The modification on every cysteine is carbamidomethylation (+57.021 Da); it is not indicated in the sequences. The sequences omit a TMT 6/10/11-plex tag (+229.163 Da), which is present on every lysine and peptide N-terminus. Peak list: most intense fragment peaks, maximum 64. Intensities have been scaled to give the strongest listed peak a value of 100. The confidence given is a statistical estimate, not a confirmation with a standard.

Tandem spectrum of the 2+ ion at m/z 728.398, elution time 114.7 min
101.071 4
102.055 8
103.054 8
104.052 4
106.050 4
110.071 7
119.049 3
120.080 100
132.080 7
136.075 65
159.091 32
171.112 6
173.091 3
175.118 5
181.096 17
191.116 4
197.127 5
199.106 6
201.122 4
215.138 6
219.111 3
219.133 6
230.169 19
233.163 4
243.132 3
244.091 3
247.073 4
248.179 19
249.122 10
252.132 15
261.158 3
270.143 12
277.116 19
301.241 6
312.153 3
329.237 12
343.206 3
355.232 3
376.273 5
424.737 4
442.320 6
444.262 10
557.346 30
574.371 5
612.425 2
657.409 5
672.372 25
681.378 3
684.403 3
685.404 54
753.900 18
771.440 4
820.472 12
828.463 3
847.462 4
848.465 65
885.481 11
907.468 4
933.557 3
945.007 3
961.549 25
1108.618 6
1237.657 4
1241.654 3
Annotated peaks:
Q immonium: 101.071
E immonium: 102.055
y_1: 106.050
F immonium: 120.080
Y immonium: 136.075
y_2-H2O: 201.122
internal EL-CO: 215.138
y_2: 219.133
intact tag: 230.169
internal IF-CO: 233.163
internal EL: 243.132
internal DQ: 244.091
internal FE-CO: 249.122
internal IF: 261.158
internal FE: 277.116
a_1: 301.241
b_1: 329.237
b_2: 442.320
b_3: 557.346
a_4: 657.409
b_4: 685.404
a_5: 820.472
b_5: 848.465
a_6: 933.557
b_6: 961.549
b_7: 1108.618
b_8: 1237.657
Best match: VLDQYIFELS
Confidence in the match: almost certain
Cleavages seen: 9 of 9
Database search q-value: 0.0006
Measured neutral mass: 1454.781 Da
Cleavage: one end was not made by the enzyme
Residues the ladder does not order: none

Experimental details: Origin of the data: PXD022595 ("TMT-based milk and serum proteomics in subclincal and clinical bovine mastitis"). Species: Bos taurus. Naturally occurring bovine mastitis was studied by quantifying milk and serum proteome changes in healthy cows, cows with subclinical mastitis and cows with clinical mastitis. Samples from individual cows were TMT sixplex labelled together with a pooled internal standard and analysed by shotgun LC-MS/MS; these runs are the serum sets. Experimental condition: material: serum. Digestion protease: trypsin. Recorded on Q Exactive.